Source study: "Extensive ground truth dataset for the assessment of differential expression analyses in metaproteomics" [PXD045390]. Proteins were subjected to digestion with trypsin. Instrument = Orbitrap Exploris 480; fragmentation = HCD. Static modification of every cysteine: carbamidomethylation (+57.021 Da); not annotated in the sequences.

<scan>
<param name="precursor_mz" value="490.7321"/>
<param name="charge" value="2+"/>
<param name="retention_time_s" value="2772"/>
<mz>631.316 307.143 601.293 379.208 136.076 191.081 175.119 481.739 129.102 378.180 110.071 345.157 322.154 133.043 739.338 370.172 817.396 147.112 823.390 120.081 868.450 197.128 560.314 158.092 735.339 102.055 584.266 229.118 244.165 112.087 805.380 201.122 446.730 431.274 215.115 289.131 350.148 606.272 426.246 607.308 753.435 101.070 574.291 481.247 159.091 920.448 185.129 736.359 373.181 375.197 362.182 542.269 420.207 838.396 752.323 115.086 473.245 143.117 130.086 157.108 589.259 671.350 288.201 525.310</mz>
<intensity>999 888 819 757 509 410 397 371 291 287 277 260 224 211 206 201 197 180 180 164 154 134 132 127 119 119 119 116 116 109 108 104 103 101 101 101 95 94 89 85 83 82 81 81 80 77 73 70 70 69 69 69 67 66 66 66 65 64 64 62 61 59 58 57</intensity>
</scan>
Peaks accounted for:
y6	631.316
imm. Y	136.076
y1	175.119
a2	322.154
y7	817.396
y1-NH3	158.092
imm. E	102.055
imm. R-NH3	112.087
b2	350.148
b5	606.272
imm. Q	101.070
y5	574.291
imm. W	159.091
y3	375.197
y1-H2O	157.108
Best candidate: YWGAQAER (confidence 0.99)
Mods: none | Theoretical neutral mass: 979.4512 Da | Matched intensity: 28% | Backbone bonds with an ion: 5 of 7 | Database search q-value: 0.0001 | Residues the ladder does not order: A4-Q5, A6-E7
Another precursor seems to contribute: RSELDFGR, 2+, precursor 490.25. Ions: b3 373.181, y3 379.208, b5 601.293, y6 736.359, b7 805.380, y7 823.390